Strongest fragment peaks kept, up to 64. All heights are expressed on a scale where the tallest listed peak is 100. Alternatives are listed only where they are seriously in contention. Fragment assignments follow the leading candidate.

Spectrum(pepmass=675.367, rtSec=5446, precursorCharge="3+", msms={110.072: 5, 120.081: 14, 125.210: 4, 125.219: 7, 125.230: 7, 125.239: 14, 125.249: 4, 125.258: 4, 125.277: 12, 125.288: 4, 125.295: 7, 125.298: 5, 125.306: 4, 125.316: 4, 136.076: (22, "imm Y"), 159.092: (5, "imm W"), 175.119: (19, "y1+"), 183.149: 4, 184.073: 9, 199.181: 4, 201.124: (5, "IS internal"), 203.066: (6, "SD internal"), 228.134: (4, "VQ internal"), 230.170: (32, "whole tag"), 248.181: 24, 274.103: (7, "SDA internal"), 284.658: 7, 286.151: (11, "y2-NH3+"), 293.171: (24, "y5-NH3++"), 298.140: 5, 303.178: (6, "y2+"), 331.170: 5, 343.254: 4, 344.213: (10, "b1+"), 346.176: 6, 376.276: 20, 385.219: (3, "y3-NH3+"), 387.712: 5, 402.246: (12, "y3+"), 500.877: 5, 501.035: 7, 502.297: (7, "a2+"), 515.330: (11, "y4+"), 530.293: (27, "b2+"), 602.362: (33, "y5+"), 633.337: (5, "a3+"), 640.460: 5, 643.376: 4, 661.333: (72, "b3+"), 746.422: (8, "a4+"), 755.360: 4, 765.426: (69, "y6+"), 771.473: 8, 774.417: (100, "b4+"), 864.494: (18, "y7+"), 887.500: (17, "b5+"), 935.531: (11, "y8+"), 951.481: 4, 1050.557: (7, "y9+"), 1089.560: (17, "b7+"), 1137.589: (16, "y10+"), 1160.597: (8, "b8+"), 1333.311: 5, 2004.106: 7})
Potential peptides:
  [TMT6plex]-NWMLISDAVYSLVQR, 0.99
Modified residues: a TMT 6/10/11-plex tag on the N-terminus
Backbone bonds with an ion: 14 of 14
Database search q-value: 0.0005
Stretches of unproven order: none

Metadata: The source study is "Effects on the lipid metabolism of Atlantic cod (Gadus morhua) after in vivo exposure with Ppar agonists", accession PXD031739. Species: Gadus morhua. Recorded for this sample: material: liver. Protease: trypsin. Recorded with HCD fragmentation (instrument: Q Exactive).